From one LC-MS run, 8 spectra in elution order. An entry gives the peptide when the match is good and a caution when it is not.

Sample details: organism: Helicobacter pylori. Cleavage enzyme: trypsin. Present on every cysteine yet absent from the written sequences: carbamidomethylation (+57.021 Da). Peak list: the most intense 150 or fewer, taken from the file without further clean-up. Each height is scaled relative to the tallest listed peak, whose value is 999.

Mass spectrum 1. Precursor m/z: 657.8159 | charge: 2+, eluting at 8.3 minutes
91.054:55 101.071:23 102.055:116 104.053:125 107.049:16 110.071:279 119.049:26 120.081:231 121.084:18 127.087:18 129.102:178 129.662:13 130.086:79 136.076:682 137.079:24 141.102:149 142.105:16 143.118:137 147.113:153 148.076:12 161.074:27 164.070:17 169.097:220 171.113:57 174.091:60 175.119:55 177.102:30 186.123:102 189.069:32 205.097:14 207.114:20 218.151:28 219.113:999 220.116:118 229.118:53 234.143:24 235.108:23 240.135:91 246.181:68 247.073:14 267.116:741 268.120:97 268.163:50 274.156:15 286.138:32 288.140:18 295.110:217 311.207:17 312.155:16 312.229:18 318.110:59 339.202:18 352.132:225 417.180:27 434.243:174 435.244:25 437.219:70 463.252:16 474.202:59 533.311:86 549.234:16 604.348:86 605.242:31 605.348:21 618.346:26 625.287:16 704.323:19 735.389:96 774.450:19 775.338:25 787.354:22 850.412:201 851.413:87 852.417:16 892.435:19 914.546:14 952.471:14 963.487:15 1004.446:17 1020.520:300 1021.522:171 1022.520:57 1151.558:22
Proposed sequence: YMGIDMAVGMVK (confidence 99%)
Annotation:
104.053  Imm-M
129.102  y1-H2O
130.086  y1-NH3
136.076  Imm-Y
137.079  Imm-Y M+1
143.118  internal-GI-CO
147.113  y1
161.074  internal-MG-CO
171.113  internal-GI
189.069  internal-MG
229.118  internal-ID
246.181  y2
247.073  internal-DM
267.116  a2
268.120  a2 M+1
286.138  internal-GID
295.110  b2
318.110  internal-DMA
352.132  b3
417.180  internal-MGID
434.243  y4
435.244  y4 M+1
533.311  y5
604.348  y6
605.348  y6 M+1
735.389  y7
850.412  y8
851.413  y8 M+1
852.417  y8 M+2
1020.520  y10
1021.522  y10 M+1
1022.520  y10 M+2
1151.558  y11

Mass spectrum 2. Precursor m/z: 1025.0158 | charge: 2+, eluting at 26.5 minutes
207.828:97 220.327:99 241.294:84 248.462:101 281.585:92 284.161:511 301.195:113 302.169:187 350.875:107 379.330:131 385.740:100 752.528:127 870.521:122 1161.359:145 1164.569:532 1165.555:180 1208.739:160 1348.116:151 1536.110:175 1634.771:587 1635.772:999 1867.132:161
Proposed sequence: STILPEMIGFTYNVHNGR (confidence 60%); or something unlisted (confidence 40%)
Annotation:
284.161  b3-H2O
302.169  b3
1164.569  y10
1634.771  y14
1635.772  y14 M+1

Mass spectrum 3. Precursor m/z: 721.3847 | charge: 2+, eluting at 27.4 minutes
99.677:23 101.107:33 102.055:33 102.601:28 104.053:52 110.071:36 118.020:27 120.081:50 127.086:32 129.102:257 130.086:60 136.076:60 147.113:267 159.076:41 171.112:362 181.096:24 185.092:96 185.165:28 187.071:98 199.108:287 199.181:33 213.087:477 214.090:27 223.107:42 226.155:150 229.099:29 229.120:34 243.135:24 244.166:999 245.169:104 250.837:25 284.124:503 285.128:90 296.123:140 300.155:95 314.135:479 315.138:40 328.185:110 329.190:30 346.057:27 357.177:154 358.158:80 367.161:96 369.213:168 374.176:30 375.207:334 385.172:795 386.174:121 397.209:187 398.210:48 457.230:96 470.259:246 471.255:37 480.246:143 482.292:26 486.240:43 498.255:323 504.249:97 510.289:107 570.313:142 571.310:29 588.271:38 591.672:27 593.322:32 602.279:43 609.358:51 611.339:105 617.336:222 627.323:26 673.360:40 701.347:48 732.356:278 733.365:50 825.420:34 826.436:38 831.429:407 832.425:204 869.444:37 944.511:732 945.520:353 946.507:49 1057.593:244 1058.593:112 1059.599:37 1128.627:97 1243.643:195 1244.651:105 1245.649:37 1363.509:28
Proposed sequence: TPDAILVDIEMPK (confidence 99%)
Annotation:
101.107  Imm-K
102.055  Imm-E
104.053  Imm-M
129.102  y1-H2O
130.086  y1-NH3
147.113  y1
159.076  internal-DA-CO
171.112  a2
181.096  b2-H2O
185.092  internal-PD-CO
187.071  internal-DA
199.108  b2
213.087  internal-PD
214.090  internal-PD M+1
226.155  y2-H2O
229.099  internal-MP
229.120  internal-DI
243.135  internal-IE
244.166  y2
245.169  y2 M+1
284.124  internal-PDA
285.128  internal-PDA M+1
296.123  b3-H2O
300.155  internal-DAI
314.135  b3
315.138  b3 M+1
328.185  internal-LVD
329.190  internal-LVD M+1
357.177  a4
358.158  internal-DIE
367.161  b4-H2O
374.176  internal-IEM
375.207  y3
385.172  b4
386.174  b4 M+1
397.209  internal-PDAI
398.210  internal-PDAI M+1
457.230  internal-VDIE
470.259  a5
480.246  b5-H2O
486.240  y4-H2O
498.255  b5
504.249  y4
510.289  internal-PDAIL
593.322  b6-H2O
609.358  internal-PDAILV
611.339  b6
617.336  y5
732.356  y6
733.365  y6 M+1
831.429  y7
944.511  y8
945.520  y8 M+1
1057.593  y9
1058.593  y9 M+1
1059.599  y9 M+2
1128.627  y10

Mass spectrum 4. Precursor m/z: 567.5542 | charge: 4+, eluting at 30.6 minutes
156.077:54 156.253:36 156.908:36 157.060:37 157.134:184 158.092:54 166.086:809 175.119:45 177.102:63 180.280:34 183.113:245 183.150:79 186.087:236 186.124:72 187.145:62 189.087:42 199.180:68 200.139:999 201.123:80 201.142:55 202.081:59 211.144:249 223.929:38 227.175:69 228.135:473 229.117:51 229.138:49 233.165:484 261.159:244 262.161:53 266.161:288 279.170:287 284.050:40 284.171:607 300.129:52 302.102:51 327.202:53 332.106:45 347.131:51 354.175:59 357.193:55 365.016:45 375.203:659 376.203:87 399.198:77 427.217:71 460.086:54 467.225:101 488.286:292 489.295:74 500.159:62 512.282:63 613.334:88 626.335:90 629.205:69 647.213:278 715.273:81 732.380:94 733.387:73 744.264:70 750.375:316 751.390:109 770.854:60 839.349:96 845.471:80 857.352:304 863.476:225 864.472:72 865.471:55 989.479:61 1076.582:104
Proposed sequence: NLFIINSGFNANVIHTIDHK (confidence 99%)
Annotation:
158.092  internal-NA-CO
186.087  internal-NA
199.180  internal-II-CO
200.139  a2
201.123  internal-ID-CO
201.142  a2 M+1
202.081  internal-NS
227.175  internal-II
228.135  b2
229.117  internal-ID
229.138  b2 M+1
233.165  internal-LF-CO
261.159  internal-LF
262.161  internal-LF M+1
266.161  y2-H2O
284.171  y2
300.129  internal-NAN
327.202  internal-NVI
357.193  b3-H2O
375.203  b3
376.203  b3 M+1
399.198  y3
467.225  internal-HTID
488.286  b4
512.282  y4
613.334  y5
732.380  y6-H2O
733.387  y6-H2O M+1
863.476  y7
864.472  y7 M+1
865.471  y7 M+2
1076.582  y9

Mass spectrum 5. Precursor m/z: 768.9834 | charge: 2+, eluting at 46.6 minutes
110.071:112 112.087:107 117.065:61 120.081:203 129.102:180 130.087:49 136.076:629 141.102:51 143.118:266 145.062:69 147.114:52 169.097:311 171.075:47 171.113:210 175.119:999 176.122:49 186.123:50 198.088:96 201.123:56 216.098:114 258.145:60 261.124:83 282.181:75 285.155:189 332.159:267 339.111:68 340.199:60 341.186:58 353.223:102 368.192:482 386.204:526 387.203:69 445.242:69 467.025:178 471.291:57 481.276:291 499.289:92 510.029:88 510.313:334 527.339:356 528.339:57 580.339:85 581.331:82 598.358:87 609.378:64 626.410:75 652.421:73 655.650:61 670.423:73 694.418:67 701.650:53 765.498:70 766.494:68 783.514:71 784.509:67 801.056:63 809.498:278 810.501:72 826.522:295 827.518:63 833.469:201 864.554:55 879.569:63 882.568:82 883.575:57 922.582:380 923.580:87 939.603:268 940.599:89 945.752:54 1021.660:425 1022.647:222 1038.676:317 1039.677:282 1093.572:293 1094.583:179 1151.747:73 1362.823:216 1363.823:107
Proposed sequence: GLNTIVLSLVPVRR (confidence 99%)
Annotation:
112.087  Imm-R-NH3
143.118  a2
171.113  b2
175.119  y1
176.122  y1 M+1
198.088  internal-NT-H2O
201.123  internal-LS
216.098  internal-NT
285.155  b3
368.192  b4-H2O
386.204  b4
387.203  b4 M+1
471.291  a5
481.276  b5-H2O
499.289  b5
510.313  y4-NH3
527.339  y4
528.339  y4 M+1
580.339  b6-H2O
581.331  b6-NH3
598.358  b6
609.378  y5-NH3
626.410  y5
694.418  b7-NH3
809.498  y7-NH3
810.501  y7-NH3 M+1
826.522  y7
827.518  y7 M+1
922.582  y8-NH3
923.580  y8-NH3 M+1
939.603  y8
940.599  y8 M+1
1021.660  y9-NH3
1038.676  y9
1039.677  y9 M+1
1151.747  y10
1362.823  b13
1363.823  b13 M+1

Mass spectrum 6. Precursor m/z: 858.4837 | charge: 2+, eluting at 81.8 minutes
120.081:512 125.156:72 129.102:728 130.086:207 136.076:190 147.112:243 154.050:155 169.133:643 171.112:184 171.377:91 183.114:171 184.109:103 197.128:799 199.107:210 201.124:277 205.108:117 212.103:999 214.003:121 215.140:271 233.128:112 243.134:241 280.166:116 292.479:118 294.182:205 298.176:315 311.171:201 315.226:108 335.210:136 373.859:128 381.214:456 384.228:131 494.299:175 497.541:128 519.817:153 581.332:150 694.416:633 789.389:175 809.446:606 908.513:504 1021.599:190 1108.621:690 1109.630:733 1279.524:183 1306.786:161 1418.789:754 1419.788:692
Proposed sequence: VPTPNVSLVDLSLSFK (confidence 99%)
Annotation:
120.081  Imm-F
129.102  y1-H2O
130.086  y1-NH3
147.112  y1
169.133  a2
171.112  internal-PT-CO
183.114  internal-SL-H2O
184.109  internal-PN-CO
197.128  b2
199.107  internal-PT
201.124  internal-SL
212.103  internal-PN
280.166  b3-H2O
294.182  y2
298.176  b3
311.171  internal-PNV
381.214  y3
494.299  y4
581.332  y5
694.416  y6
809.446  y7
908.513  y8
1021.599  y9
1108.621  y10
1109.630  y10 M+1
1418.789  y13
1419.788  y13 M+1

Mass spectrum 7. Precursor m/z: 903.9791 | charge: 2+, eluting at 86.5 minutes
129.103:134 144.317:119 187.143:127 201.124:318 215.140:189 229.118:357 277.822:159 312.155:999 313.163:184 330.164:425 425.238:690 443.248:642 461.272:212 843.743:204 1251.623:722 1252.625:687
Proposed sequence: DLTLIIDENTAFSNIK (confidence 90%)
Annotation:
129.103  y1-H2O
187.143  internal-LT-CO
201.124  a2
215.140  internal-LT
229.118  b2
312.155  b3-H2O
330.164  b3
425.238  b4-H2O
443.248  b4
461.272  y4
1251.623  y11
1252.625  y11 M+1

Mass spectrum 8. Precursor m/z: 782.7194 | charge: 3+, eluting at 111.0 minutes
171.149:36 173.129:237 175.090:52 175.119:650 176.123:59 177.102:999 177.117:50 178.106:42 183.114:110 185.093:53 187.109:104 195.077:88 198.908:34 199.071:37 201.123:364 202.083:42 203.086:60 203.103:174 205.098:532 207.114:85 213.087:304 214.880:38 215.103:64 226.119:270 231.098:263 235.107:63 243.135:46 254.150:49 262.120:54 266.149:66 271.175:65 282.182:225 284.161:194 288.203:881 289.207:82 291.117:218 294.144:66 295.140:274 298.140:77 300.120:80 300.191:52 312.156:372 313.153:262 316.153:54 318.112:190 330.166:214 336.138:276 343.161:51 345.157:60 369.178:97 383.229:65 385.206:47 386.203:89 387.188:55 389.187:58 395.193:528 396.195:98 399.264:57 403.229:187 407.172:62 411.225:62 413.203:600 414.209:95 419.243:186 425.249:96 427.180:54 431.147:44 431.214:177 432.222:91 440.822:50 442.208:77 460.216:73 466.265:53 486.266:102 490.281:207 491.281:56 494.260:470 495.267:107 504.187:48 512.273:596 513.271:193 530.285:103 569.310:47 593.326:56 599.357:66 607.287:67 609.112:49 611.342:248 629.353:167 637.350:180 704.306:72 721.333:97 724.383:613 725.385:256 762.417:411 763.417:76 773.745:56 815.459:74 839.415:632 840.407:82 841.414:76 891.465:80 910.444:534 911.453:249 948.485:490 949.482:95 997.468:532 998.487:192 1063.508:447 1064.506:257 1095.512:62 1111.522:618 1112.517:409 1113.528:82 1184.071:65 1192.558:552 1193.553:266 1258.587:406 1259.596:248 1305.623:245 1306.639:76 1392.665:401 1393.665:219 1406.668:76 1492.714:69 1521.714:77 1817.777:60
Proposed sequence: ETVTVVPGASFFNSADSFAMIR (confidence 99%)
Annotation:
173.129  internal-TV-CO
175.090  internal-AM-CO
175.119  y1
176.123  y1 M+1
183.114  internal-TV-H2O
201.123  internal-TV
202.083  internal-NS
203.086  internal-AM
203.103  a2
207.114  internal-SF-CO
213.087  b2-H2O
226.119  internal-PGA
231.098  b2
235.107  internal-SF
254.150  internal-VPG
262.120  internal-FN
271.175  y2-NH3
282.182  internal-VTV-H2O
288.203  y2
289.207  y2 M+1
300.191  internal-VTV
312.156  b3-H2O
313.153  internal-PGAS
330.166  b3
399.264  internal-VTVV
413.203  b4-H2O
414.209  b4-H2O M+1
419.243  y3
431.214  b4
460.216  internal-PGASF
490.281  y4
491.281  y4 M+1
512.273  b5-H2O
530.285  b5
607.287  internal-PGASFF
611.342  b6-H2O
629.353  b6
637.350  y5
724.383  y6
725.385  y6 M+1
839.415  y7
910.444  y8
911.453  y8 M+1
1111.522  y10
1112.517  y10 M+1
1113.528  y10 M+2
1258.587  y11
1259.596  y11 M+1